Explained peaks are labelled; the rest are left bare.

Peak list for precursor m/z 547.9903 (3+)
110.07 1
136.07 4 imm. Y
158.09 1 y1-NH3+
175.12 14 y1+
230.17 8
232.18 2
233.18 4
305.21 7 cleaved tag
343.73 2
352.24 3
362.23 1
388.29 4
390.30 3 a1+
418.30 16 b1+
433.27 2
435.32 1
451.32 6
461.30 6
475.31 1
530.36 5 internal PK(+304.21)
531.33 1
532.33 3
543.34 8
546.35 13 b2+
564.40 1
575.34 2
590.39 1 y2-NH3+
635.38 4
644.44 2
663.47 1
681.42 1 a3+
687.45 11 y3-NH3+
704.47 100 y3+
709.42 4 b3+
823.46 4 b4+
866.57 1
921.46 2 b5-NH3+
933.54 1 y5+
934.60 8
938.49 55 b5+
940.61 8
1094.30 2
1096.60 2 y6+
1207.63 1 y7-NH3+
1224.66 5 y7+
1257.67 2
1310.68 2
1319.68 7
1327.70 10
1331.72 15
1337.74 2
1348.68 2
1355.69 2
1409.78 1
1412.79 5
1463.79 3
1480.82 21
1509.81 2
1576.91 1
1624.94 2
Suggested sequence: (+304.21)-LQYNDPK(+304.21)R [0.99]
PTMs: a TMTpro tag on the N-terminus and a TMTpro tag on K7
Chemical formula: C61[13C]14H122N16[15N]4O20
Error: -0.3 ppm
Explained intensity: 61%
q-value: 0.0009
Protein's organism: Mus musculus
Order not shown by the fragments: P6-K7

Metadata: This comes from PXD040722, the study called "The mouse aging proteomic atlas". The origin of the sample is Mus musculus. Conditions of this sample: strain: C57BL/6J; genotype: wild type; mixed in run: ages 6, 15, 24 and 30 months. Cleavage enzyme: trypsin. The data come from Orbitrap Fusion Lumos.